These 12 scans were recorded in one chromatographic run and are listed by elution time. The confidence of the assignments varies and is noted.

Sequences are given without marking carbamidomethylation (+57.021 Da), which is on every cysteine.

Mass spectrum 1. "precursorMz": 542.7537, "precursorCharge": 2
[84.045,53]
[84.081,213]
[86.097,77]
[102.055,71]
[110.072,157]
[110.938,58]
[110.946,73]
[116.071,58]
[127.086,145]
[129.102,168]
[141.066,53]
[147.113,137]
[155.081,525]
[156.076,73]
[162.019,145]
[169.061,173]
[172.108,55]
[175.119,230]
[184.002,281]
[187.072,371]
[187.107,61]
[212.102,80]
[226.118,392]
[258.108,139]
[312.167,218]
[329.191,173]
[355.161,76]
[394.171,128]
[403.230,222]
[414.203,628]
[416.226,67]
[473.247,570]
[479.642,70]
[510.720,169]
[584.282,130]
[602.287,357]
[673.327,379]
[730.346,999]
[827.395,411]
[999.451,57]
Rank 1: EGAPGAEGSPGR (99%)
Calculated monoisotopic mass: 1083.4945 Da | Explained intensity: 74% | Backbone bonds with an ion: 9 of 11 | Source protein: Collagen alpha-1(I) chain (COL1A1, P02452) | Order not fixed by the main ion series: E1-G2, P10-G11
Peaks accounted for: 84.05 (immonium E-H2O); 102.06 (a1); 127.09 (internal PG-CO); 155.08 (internal PG); 169.06 (b2-H2O); 175.12 (y1); 187.07 (b2); 226.12 (internal GAP); 258.11 (b3); 312.17 (y3-NH3); 329.19 (y3); 355.16 (b4); 394.17 (b5-H2O); 414.20 (y9^2); 416.23 (y4); 473.25 (y5); 584.28 (y6-H2O); 602.29 (y6); 673.33 (y7); 730.35 (y8); 827.40 (y9)

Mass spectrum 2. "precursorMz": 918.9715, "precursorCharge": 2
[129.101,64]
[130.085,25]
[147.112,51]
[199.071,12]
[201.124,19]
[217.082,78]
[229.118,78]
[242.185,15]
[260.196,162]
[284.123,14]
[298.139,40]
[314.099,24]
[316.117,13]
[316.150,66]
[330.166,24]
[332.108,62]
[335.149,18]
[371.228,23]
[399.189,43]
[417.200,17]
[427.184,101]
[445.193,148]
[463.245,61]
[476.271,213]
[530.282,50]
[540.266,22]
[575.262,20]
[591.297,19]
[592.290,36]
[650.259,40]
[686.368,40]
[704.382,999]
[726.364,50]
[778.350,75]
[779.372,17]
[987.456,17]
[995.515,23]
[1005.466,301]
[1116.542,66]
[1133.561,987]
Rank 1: MVQFHFTNKDLESLK (30%); ESVSSGETHVPNGRRPK (25%)
Different peptides fit this precursor.
Peaks accounted for, assuming the first: 129.10 (y1-H2O); 130.09 (y1-NH3); 147.11 (y1); 199.07 (internal ES-H2O); 201.12 (internal SL); 217.08 (internal ES); 229.12 (internal DL); 242.19 (y2-H2O); 260.20 (y2); 330.17 (internal LES); 445.19 (internal DLES); 476.27 (y4); 686.37 (y6-H2O); 704.38 (y6); 987.46 (b8-H2O); 1005.47 (b8); 1116.54 (b9-NH3); 1133.56 (b9)

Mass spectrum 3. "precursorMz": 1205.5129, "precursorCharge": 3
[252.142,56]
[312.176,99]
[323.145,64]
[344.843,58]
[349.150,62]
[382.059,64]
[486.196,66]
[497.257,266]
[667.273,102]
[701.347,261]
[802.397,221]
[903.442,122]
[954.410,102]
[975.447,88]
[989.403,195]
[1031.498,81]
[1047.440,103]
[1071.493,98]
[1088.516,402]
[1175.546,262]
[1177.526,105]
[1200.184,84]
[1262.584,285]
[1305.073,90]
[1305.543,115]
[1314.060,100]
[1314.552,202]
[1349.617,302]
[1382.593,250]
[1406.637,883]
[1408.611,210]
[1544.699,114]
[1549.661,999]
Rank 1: SSQSNYGQHGSGSSQSSGYGQHGSSSGQTTGFGQHR (90%)
Calculated monoisotopic mass: 3613.5187 Da | Explained intensity: 58% | Backbone bonds with an ion: 13 of 35 | Source protein: Filaggrin-2 (FLG2, Q5D862) | Order not fixed by the main ion series: S1-Y6, G7-H9, G10-H22, G31-F32, G33-Q34, H35-R36
Peaks accounted for: 312.18 (y2); 323.15 (internal GQH); 349.15 (internal YGQ); 486.20 (b5-H2O); 497.26 (y4); 667.27 (b6); 701.35 (y6); 802.40 (y7); 903.44 (y8); 989.40 (b9); 1031.50 (y9); 1071.49 (y10-NH3); 1088.52 (y10); 1175.55 (y11); 1262.58 (y12); 1349.62 (y13); 1406.64 (y14)

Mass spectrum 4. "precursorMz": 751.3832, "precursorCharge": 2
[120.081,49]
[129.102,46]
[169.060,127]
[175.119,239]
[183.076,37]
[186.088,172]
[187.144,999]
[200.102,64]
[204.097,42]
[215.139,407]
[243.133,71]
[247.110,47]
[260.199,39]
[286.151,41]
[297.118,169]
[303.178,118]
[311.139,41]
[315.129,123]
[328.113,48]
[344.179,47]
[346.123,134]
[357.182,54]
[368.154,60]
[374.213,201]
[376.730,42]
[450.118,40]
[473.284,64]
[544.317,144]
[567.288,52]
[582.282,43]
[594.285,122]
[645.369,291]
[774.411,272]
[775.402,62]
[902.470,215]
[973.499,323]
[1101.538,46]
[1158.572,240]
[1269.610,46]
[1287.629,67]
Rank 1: TLEGQAQETAVAQR (99%)
Calculated monoisotopic mass: 1500.7532 Da | Explained intensity: 80% | Backbone bonds with an ion: 11 of 13 | Source protein: Protein AHNAK2 (AHNAK2, Q8IVF2) | Order not fixed by the main ion series: T1-L2, G4-Q5
Peaks accounted for: 175.12 (y1); 186.09 (internal GQ); 187.14 (a2); 200.10 (internal QA); 215.14 (b2); 243.13 (internal LE); 286.15 (y2-NH3); 297.12 (internal EGQ-H2O); 303.18 (y2); 315.13 (internal EGQ); 344.18 (b3); 374.21 (y3); 473.28 (y4); 544.32 (y5); 582.28 (b6-H2O); 645.37 (y6); 774.41 (y7); 902.47 (y8); 973.50 (y9); 1158.57 (y11); 1269.61 (y12-H2O); 1287.63 (y12)

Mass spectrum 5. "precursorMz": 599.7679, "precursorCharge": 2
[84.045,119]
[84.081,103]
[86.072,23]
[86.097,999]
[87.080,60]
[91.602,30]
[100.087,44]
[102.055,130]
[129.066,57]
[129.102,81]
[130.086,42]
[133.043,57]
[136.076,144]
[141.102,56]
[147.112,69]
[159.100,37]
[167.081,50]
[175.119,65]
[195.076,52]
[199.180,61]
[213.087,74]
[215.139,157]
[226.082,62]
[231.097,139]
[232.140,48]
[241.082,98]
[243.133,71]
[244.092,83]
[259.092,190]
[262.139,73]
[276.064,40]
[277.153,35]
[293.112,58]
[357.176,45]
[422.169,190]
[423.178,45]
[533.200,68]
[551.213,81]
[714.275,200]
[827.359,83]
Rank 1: EEIIYECDK (99%)
Calculated monoisotopic mass: 1197.5224 Da | Explained intensity: 78% | Backbone bonds with an ion: 7 of 8 | Source protein: C4b-binding protein alpha chain (C4BPA, P04003) | Order not fixed by the main ion series: none
Peaks accounted for: 84.05 (immonium E-H2O); 84.08 (immonium K-NH3); 86.10 (immonium L/I); 102.06 (a1); 129.10 (y1-H2O); 130.09 (y1-NH3); 133.04 (immonium C(cam)); 136.08 (immonium Y); 147.11 (y1); 215.14 (internal EI-CO); 231.10 (a2); 241.08 (b2-H2O); 243.13 (internal EI); 259.09 (b2); 262.14 (y2); 276.06 (internal CD); 277.15 (internal IY); 293.11 (internal YE); 422.17 (y3); 533.20 (y4-H2O); 551.21 (y4); 714.28 (y5); 827.36 (y6)

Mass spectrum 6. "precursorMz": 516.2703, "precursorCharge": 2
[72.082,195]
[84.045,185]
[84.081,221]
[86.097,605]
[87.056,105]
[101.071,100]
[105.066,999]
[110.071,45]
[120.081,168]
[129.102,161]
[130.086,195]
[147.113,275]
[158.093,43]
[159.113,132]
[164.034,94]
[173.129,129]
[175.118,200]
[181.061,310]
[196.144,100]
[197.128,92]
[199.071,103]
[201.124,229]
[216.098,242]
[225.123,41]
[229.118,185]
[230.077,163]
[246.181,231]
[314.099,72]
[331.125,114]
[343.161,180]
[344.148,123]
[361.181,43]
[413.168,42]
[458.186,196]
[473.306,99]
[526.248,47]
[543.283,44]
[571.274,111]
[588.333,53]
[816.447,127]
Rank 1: SQDLDNIVK (99%)
Calculated monoisotopic mass: 1030.5295 Da | Explained intensity: 53% | Backbone bonds with an ion: 6 of 8 | Source protein: Sciellin (SCEL, O95171) | Order not fixed by the main ion series: S1-Q2, N6-I7
Peaks accounted for: 72.08 (immonium V); 84.05 (immonium Q-NH3); 84.08 (immonium K-NH3); 86.10 (immonium L/I); 87.06 (immonium N); 101.07 (immonium Q); 129.10 (y1-H2O); 130.09 (y1-NH3); 147.11 (y1); 199.07 (b2-NH3); 216.10 (b2); 246.18 (y2); 314.10 (b3-NH3); 331.13 (b3); 343.16 (internal LDN); 344.15 (internal DLD); 458.19 (internal DLDN); 473.31 (y4); 588.33 (y5); 816.45 (y7)

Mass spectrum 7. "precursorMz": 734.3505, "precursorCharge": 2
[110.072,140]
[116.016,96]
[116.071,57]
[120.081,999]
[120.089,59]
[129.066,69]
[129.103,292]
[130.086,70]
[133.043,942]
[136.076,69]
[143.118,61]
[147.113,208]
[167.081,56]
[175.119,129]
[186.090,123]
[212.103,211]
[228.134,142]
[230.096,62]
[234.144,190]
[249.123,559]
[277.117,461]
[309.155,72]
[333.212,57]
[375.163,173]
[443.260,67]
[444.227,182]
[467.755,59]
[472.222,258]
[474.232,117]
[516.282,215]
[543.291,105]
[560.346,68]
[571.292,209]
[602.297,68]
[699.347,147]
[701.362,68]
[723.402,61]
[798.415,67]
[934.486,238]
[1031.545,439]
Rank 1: FECPPNYVQVSK (99%)
Calculated monoisotopic mass: 1466.6864 Da | Explained intensity: 77% | Backbone bonds with an ion: 8 of 11 | Source protein: Fibulin-2 (FBLN2, P98095) | Order not fixed by the main ion series: F1-E2, P5-N6, V8-Q9
Peaks accounted for: 120.08 (immonium F); 129.10 (y1-H2O); 130.09 (y1-NH3); 133.04 (immonium C(cam)); 136.08 (immonium Y); 147.11 (y1); 212.10 (internal PN); 228.13 (internal VQ); 234.14 (y2); 249.12 (a2); 277.12 (b2); 309.16 (internal PPN); 333.21 (y3); 375.16 (internal PNY); 443.26 (y4-H2O); 467.76 (y8^2); 474.23 (internal PNYV); 516.28 (y9^2); 560.35 (y5); 699.35 (internal PPNYVQ); 701.36 (internal PNYVQV); 723.40 (y6); 934.49 (y8); 1031.55 (y9)

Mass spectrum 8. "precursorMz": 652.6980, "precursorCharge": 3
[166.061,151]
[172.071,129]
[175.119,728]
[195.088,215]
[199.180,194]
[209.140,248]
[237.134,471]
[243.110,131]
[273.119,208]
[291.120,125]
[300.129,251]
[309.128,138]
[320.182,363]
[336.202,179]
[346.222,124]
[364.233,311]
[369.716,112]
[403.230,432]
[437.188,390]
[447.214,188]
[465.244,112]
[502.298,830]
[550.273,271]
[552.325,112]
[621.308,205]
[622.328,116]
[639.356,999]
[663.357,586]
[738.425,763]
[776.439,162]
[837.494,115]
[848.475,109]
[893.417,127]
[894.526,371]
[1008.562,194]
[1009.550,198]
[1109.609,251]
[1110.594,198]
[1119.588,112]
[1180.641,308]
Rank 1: IIHGNQIATNGVVHVIDR (99%)
Calculated monoisotopic mass: 1955.0701 Da | Explained intensity: 82% | Backbone bonds with an ion: 11 of 17 | Source protein: Periostin (POSTN, Q15063) | Order not fixed by the main ion series: I1-H3, G4-Q6, N10-G11, I16-D17
Peaks accounted for: 172.07 (internal GN); 175.12 (y1); 195.09 (internal HG); 199.18 (a2); 209.14 (internal VH-CO); 237.13 (internal VH); 243.11 (internal NQ); 273.12 (y2-NH3); 300.13 (internal GNQ); 309.13 (internal HGN); 320.18 (y5^2); 336.20 (internal VVH); 346.22 (b3-H2O); 364.23 (b3); 369.72 (y6^2); 403.23 (y3); 437.19 (internal HGNQ); 465.24 (internal HVID); 502.30 (y4); 622.33 (y5-NH3); 639.36 (y5); 663.36 (b6); 738.43 (y6); 776.44 (b7); 837.49 (y7); 1008.56 (y9); 1109.61 (y10); 1119.59 (b11); 1180.64 (y11)

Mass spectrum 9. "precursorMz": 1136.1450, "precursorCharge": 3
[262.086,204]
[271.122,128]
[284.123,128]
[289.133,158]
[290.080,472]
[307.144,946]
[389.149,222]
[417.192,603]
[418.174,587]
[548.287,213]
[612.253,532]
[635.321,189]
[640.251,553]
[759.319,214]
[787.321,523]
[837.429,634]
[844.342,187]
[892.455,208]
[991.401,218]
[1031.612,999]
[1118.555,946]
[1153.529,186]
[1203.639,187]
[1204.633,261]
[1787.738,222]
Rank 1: CEVNHFGFGPEGCKPCDCHPEGSLSLQCK (90%)
Calculated monoisotopic mass: 3405.4094 Da | Explained intensity: 75% | Backbone bonds with an ion: 12 of 28 | Source protein: Laminin subunit gamma-1 (LAMC1, P11047) | Order not fixed by the main ion series: C1-E2, N4-H5, G9-K14, P15-H19, P20-E21, G22-L24, L26-Q27, C28-K29
Peaks accounted for: 262.09 (a2); 284.12 (internal GPE); 289.13 (y2-H2O); 290.08 (b2); 307.14 (y2); 389.15 (b3); 417.19 (y3-H2O); 418.17 (y3-NH3); 548.29 (y4); 612.25 (a5); 635.32 (y5); 640.25 (b5); 759.32 (a6); 787.32 (b6); 844.34 (b7); 892.46 (y8); 991.40 (b8); 1118.56 (y10); 1787.74 (y15)

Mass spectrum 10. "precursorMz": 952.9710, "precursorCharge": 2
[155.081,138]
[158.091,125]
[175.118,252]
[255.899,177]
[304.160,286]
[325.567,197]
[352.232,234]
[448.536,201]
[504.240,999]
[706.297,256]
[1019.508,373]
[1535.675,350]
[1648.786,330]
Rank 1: KQIEQMQSLISDAEER (90%)
Calculated monoisotopic mass: 1903.9309 Da | Explained intensity: 63% | Backbone bonds with an ion: 5 of 15 | Source protein: Keratin, type II cytoskeletal 1b (KRT77, Q7Z794) | Order not fixed by the main ion series: K1-Q2, I3-I10, S11-D12, A13-E14
Peaks accounted for: 158.09 (y1-NH3); 175.12 (y1); 304.16 (y2); 352.23 (b3-H2O); 504.24 (y4); 706.30 (y6); 1648.79 (y14)

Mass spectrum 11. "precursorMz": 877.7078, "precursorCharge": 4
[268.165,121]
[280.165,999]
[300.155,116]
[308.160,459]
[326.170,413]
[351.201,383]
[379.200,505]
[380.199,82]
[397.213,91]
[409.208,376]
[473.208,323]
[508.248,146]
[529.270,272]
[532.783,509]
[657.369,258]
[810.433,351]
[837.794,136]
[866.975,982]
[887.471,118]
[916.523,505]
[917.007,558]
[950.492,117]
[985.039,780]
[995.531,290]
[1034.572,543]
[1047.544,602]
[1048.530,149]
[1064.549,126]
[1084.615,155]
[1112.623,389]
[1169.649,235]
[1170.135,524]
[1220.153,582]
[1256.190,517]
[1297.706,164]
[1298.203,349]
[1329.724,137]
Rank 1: EPVAEPDIM[Oxidation]ATNGVVHVITNVLQPPANRPQER (90%)
Calculated monoisotopic mass: 3506.7940 Da | Explained intensity: 61% | Backbone bonds with an ion: 12 of 31 | Source protein: Transforming growth factor-beta-induced protein ig-h3 (TGFBI, Q15582) | Order not fixed by the main ion series: E1-V3, E5-A10, G13-V14, T19-Q23, P24-R28, P29-R32
Peaks accounted for: 268.17 (internal PVA); 300.16 (internal VAE); 308.16 (b3-H2O); 326.17 (b3); 379.20 (b4-H2O); 397.21 (b4); 473.21 (internal PDIM[Oxidation]); 508.25 (b5-H2O); 529.27 (y4); 532.78 (y9^2); 810.43 (y14^2); 866.98 (y15^2); 916.52 (y16^2); 950.49 (y8-NH3); 985.04 (y17^2); 1034.57 (y18^2); 1047.54 (y9-NH3); 1064.55 (y9); 1112.62 (y20^2); 1169.65 (y21^2); 1220.15 (y22^2)

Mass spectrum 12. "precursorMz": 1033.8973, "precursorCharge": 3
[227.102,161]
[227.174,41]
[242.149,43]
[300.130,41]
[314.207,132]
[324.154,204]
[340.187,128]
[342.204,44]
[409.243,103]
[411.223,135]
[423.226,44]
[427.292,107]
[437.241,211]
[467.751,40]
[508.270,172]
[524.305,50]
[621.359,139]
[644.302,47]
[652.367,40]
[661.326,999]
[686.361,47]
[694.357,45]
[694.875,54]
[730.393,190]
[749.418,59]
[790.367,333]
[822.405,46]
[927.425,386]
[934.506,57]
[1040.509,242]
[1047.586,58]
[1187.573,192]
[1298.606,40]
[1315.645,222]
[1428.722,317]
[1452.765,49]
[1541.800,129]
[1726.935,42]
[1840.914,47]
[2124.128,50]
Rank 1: VPPEIALQQGLLNNAILQFLHEPSSNTR (90%)
Calculated monoisotopic mass: 3098.6513 Da | Explained intensity: 77% | Backbone bonds with an ion: 11 of 27 | Source protein: Isoform 3 of Dystonin (DST, Q03001-3) | Order not fixed by the main ion series: V1-E4, I5-Q9, G10-L12, N13-A15, P23-R28
Peaks accounted for: 227.10 (internal PE); 227.17 (internal LL); 242.15 (internal LQ); 300.13 (internal NNA); 324.15 (internal PPE); 340.19 (internal PEI); 411.22 (internal PEIA); 423.23 (b4); 437.24 (internal PPEI); 524.31 (internal PEIAL); 621.36 (internal PPEIAL); 644.30 (y6-NH3); 652.37 (internal PEIALQ); 661.33 (y6); 790.37 (y7); 927.43 (y8); 1040.51 (y9); 1187.57 (y10); 1298.61 (y11-NH3); 1315.65 (y11); 1428.72 (y12); 1541.80 (y13); 1840.91 (y16); 2124.13 (y19)

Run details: Organism of origin: Homo sapiens. The study examines how intrinsic aging and photoaging change the proteomic composition of the human dermal extracellular matrix. Skin from six donors in two groups (likely young and aged) was sampled at the hip, the inner arm (sun-protected) and the forearm (sun-exposed). Each sample was split into sequential cellular, soluble ECM and insoluble ECM fractions, which were analysed separately. Sample conditions: material: skin, forearm (sun-exposed). Digested with trypsin. MS instrument: LTQ Orbitrap Velos.